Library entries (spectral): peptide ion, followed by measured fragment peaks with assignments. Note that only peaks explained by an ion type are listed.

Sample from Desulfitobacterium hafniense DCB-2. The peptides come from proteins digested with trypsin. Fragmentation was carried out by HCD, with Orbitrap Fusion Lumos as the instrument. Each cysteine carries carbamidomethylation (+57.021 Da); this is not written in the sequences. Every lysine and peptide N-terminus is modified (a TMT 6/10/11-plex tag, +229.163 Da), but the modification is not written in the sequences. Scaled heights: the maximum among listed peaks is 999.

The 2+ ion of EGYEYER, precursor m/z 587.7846
- 102.055 = 115 <imm E>
- 112.087 = 60 <imm R-NH3>
- 136.076 = 611 <imm Y>
- 158.093 = 165 <y1-NH3>
- 175.120 = 802 <y1>
- 193.098 = 119 <internal-GY-CO>
- 221.093 = 80 <internal-GY>
- 230.171 = 294 <whole tag>
- 265.119 = 143 <internal-YE-CO>
- 287.136 = 113 <y2-NH3>
- 293.115 = 147 <internal-YE>
- 304.163 = 62 <y2>
- 331.220 = 131 <a1>
- 350.136 = 101 <internal-GYE>
- 359.215 = 185 <b1>
- 416.236 = 258 <b2>
- 450.200 = 102 <y3-NH3>
- 467.227 = 289 <y3>
- 551.306 = 288 <a3>
- 579.301 = 427 <b3>
- 596.270 = 49 <y4>
- 680.348 = 335 <a4>
- 708.343 = 999 <b4>
- 816.355 = 453 <y6>
- 843.412 = 207 <a5>
- 871.407 = 287 <b5>
- 972.454 = 106 <a6>
- 1000.451 = 115 <b6>
Confidence: high, 99%

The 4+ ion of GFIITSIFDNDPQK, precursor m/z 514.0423
- 120.082 = 347 <imm F>
- 171.078 = 47 <internal-TS-H2O>
- 173.130 = 178 <internal-SI-CO>
- 189.088 = 42 <internal-TS>
- 201.125 = 55 <internal-SI>
- 226.120 = 66 <internal-PQ>
- 230.079 = 85 <internal-DN>
- 230.172 = 213 <whole tag>
- 235.109 = 79 <internal-FD-CO>
- 263.105 = 134 <internal-FD>
- 287.194 = 140 <b1>
- 292.686 = 126 <y3-NH3²⁺>
- 301.200 = 418 <y3²⁺>
- 345.107 = 63 <internal-DND>
- 376.279 = 679 <y1>
- 377.149 = 55 <internal-FDN>
- 406.269 = 231 <a2>
- 434.264 = 768 <b2>
- 486.328 = 38 <y2-H2O>
- 487.312 = 188 <y2-NH3>
- 492.177 = 98 <internal-FDND>
- 504.339 = 342 <y2>
- 519.354 = 229 <a3>
- 547.349 = 999 <b3>
- 601.393 = 685 <y3>
- 632.439 = 38 <a4>
- 660.434 = 251 <b4>
- 743.472 = 66 <b5-H2O>
- 761.483 = 62 <b5>
- 830.505 = 105 <b6-H2O>
- 848.516 = 72 <b6>
Confidence: high, 99%